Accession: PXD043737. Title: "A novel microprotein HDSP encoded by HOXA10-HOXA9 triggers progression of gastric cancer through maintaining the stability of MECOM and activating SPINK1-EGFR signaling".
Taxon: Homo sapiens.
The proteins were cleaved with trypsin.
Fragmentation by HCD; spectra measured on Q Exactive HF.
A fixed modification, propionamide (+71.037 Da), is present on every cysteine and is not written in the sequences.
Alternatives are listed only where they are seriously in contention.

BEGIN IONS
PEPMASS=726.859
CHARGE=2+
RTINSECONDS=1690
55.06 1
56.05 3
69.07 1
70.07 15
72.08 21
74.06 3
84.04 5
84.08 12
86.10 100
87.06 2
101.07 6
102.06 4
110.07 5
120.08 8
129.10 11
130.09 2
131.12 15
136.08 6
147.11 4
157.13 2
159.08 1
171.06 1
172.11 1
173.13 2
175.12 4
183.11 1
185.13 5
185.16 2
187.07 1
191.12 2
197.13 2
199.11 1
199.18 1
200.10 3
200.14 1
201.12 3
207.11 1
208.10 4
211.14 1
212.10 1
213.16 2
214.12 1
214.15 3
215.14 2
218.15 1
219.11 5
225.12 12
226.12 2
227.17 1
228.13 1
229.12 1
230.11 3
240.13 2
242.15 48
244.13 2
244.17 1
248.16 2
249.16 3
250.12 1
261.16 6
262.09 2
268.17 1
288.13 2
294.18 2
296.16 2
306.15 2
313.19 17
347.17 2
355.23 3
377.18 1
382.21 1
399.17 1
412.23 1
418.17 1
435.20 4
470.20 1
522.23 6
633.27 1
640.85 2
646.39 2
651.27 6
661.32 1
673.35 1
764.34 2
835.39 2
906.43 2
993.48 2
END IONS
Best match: LQAFSAAIESCNK
Est. probability: 99%
Runners-up: nothing close
Mods: only the fixed ones
Chemical formula: C62H101N17O21S
Bonds covered: 10 of 12
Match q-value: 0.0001
From protein: Peptidyl-prolyl cis-trans isomerase FKBP4 (FKBP4, Q02790)
Observed mass: 1451.703 Da
Order taken from the database: L1-Q2, A7-I8
Fragment ions:
147.11,y1+
261.16,y2+
435.20,y3+
522.23,y4+
651.27,y5+
835.39,y7+
906.43,y8+
993.48,y9+
242.15,b2+
313.19,b3+
129.10,y1-H2O+
130.09,y1-NH3+
244.13,y2-NH3+
418.17,y3-NH3+
633.27,y5-H2O+
661.32,y12-H2O++
225.12,b2-NH3+
296.16,b3-NH3+
214.15,a2+
157.13,internal AI-CO
159.08,internal SA
172.11,internal QA-CO
185.13,internal AI
191.12,internal AF-CO
200.10,internal QA
212.10,internal SAA-H2O
219.11,internal AF
230.11,internal SAA
262.09,internal SC
288.13,internal AFS-H2O
306.15,internal AFS
347.17,internal QAF
377.18,internal AFSA
84.04,imm(E-H2O)
84.08,imm(K-NH3)
86.10,imm(L/I)
87.06,imm(N)
101.07,imm(Q)
102.06,imm(E)
120.08,imm(F)